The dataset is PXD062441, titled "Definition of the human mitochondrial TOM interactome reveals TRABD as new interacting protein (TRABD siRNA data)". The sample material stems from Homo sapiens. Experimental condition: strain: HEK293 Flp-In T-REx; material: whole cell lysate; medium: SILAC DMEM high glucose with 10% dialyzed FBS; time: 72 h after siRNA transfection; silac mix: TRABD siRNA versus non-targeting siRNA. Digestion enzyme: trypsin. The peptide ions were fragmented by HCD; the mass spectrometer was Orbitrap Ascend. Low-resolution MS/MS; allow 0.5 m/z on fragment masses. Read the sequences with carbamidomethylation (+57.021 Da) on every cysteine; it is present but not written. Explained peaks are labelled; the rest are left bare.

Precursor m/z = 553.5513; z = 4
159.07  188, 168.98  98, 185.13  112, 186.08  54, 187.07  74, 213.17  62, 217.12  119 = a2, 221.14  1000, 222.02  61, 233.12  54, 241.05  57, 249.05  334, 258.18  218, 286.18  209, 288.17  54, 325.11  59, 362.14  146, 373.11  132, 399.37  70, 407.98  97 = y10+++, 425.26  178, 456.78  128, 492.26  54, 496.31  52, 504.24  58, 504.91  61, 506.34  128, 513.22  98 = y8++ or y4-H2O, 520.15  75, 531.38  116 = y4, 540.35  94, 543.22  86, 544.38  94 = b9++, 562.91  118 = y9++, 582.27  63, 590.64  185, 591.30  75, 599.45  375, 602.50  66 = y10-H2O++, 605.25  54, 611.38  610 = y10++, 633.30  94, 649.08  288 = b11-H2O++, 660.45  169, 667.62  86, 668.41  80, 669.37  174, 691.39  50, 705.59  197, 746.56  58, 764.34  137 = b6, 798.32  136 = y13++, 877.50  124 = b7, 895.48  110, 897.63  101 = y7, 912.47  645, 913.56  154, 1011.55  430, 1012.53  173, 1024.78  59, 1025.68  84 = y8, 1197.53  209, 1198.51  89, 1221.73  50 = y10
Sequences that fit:
1) MIPCDFLIPVQTQHPIR(+10)K(+8) (0.99)
Calculated mass: 2210.1823 Da
Precursor mass error: -2.8 ppm
Explained intensity: 23%
Cleavages seen: 8 of 17
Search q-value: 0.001
Organism: Homo sapiens
Measured neutral mass: 2210.176 Da